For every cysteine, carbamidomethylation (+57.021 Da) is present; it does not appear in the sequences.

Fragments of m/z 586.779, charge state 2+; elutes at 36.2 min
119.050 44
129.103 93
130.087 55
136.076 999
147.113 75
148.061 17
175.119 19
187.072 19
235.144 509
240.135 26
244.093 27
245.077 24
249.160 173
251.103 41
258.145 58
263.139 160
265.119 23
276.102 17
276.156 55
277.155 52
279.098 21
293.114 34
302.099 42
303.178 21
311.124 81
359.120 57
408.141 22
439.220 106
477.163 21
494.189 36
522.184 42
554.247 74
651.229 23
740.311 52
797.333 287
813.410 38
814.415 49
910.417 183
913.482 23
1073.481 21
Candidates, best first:
1. VYIGGEDYEK, 99%
Modifications: none | Molecular formula: C53H77N11O19 | Theoretical neutral mass: 1171.5397 Da | Share of listed intensity explained: 88% | Backbone bonds with an ion: 8 of 9 | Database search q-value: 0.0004 | Neutral mass: 1171.543 Da
Ion assignments: 129.103 [y1-H2O]; 130.087 [y1-NH3]; 136.076 [imm(Y)]; 147.113 [y1]; 187.072 [internal GE]; 235.144 [a2]; 244.093 [internal GGE]; 245.077 [internal ED]; 249.160 [internal YI-CO]; 251.103 [internal DY-CO]; 258.145 [y2-H2O]; 263.139 [b2]; 265.119 [internal YE-CO]; 276.156 [y2]; 277.155 [internal YI]; 279.098 [internal DY]; 293.114 [internal YE]; 302.099 [internal GED]; 359.120 [internal GGED]; 408.141 [internal EDY]; 439.220 [y3]; 554.247 [y4]; 740.311 [y6]; 797.333 [y7]; 910.417 [y8]; 1073.481 [y9]

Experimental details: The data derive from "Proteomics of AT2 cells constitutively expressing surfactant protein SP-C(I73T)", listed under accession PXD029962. The origin of the sample is Mus musculus. Experimental condition: strain: C57BL/6J; material: isolated lung alveolar type 2 cells; genotype: wild type (WT/CreERT). Digest: trypsin. MS instrument: Q Exactive HF | fragmentation: HCD.